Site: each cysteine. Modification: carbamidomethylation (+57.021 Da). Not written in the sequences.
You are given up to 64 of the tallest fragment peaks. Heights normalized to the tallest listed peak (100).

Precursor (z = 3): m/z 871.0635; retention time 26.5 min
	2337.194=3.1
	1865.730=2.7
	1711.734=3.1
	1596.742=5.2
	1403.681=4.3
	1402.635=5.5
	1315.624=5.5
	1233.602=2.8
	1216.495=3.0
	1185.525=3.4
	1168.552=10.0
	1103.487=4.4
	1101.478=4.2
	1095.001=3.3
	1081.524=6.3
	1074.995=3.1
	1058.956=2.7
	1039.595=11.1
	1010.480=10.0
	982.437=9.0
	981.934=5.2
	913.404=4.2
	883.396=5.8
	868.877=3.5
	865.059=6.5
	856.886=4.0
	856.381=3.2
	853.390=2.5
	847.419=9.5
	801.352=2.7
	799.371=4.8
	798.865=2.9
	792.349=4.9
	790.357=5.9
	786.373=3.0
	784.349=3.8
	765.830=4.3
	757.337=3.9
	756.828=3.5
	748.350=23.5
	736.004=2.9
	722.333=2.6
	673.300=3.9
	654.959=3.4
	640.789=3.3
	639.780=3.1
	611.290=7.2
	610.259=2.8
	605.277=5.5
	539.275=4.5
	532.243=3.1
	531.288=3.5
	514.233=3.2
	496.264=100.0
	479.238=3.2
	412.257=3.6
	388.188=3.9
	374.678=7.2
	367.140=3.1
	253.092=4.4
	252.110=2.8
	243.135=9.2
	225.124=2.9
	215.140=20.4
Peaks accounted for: 496.264 (y4) | 611.290 (y5 +D) | 748.350 (y6 +H) | 374.678 (y6++) | 847.419 (y7 +V) | 1010.480 (y8 +Y) | 1081.524 (y9 +A) | 1168.552 (y10 +S) | 1315.624 (y11 +F) | 1402.635 (y12 +S) | 1596.742 (y14 +GH) | 798.865 (y14++) | 1711.734 (y15 +N(+0.98)) | 856.381 (y15++) | 913.404 (y16++ +N) | 981.934 (y17++ +H) | 1074.995 (y19++ +SV) | 1103.487 (y20++ +G) | 736.004 (y20+++) | 243.135 (b2 +EL) | 786.373 (b7) | 605.277 (b11++) | 765.830 (b14++ +SFS) | 801.352 (b15++ +A) | 479.238 (y4-NH3) | 790.357 (y14-NH3++) | 225.124 (b2-H2O) | 388.188 (b3-H2O) | 532.243 (b5-H2O) | 883.396 (b8-NH3) | 639.780 (b12-H2O++) | 756.828 (b14-H2O++) | 792.349 (b15-H2O++) | 215.140 (a2) | 865.059 (precursor-H2O+++) | 252.110 (internal HN) | 253.092 (internal HD) | 757.337 (b14-H2O++ isotope) | 799.371 (y14++ isotope) | 856.886 (y15++ isotope) | 982.437 (y17++ isotope)
Putative peptide: ELYGSVHNN(+0.98)GHSFSAYVHDPSHR
Confidence in the match: 0.95
Modifications: deamidation on N9 | Chemical formula: C114H159N35O37 | Mass error: +1.9 ppm | Matched intensity: 80% | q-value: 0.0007

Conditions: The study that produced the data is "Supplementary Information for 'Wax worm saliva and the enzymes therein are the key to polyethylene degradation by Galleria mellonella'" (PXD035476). The sample under study is from Galleria mellonella. Enzyme used for proteolysis: trypsin. Instrument: Q Exactive HF.